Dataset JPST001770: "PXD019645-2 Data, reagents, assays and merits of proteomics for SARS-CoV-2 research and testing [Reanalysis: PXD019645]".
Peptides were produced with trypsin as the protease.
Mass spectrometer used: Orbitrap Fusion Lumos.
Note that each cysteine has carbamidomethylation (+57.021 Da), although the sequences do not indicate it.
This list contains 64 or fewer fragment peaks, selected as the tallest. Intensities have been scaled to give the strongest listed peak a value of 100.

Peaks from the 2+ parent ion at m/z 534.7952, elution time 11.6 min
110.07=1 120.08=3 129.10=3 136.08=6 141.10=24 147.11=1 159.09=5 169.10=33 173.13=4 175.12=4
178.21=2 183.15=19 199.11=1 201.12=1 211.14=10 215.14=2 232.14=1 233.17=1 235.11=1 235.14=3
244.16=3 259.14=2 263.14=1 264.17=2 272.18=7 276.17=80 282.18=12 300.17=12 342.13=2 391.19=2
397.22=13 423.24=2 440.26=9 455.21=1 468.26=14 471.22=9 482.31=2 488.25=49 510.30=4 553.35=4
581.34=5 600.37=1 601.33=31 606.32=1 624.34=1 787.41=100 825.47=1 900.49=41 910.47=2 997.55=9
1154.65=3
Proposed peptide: APIWIPDTR
P(correct): 99%
PTMs: none
Chemical formula: C50H77N13O13
Monoisotopic mass: 1067.5764 Da
Mass error: -0.5 ppm
Cleavages seen: 8 of 8
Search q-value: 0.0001
Order taken from the database: none
What each peak is:
y1 +R 175.12
y2 +T 276.17
y3 +D 391.19
y4 +P 488.25
y5 +I 601.33
y6 +W 787.41
y7 +I 900.49
y8 +P 997.55
b2 +AP 169.10
b3 +I 282.18
b4 +W 468.26
b5 +I 581.34
y2-NH3 259.14
y4-NH3 471.22
b3-H2O 264.17
a2 141.10
a4 440.26
a5 553.35
int(PI-CO) 183.15
int(PI) 211.14
int(IW-CO) 272.18
int(IW) 300.17
int(PIW) 397.22
int(PIWI) 510.30
Imm-W 159.09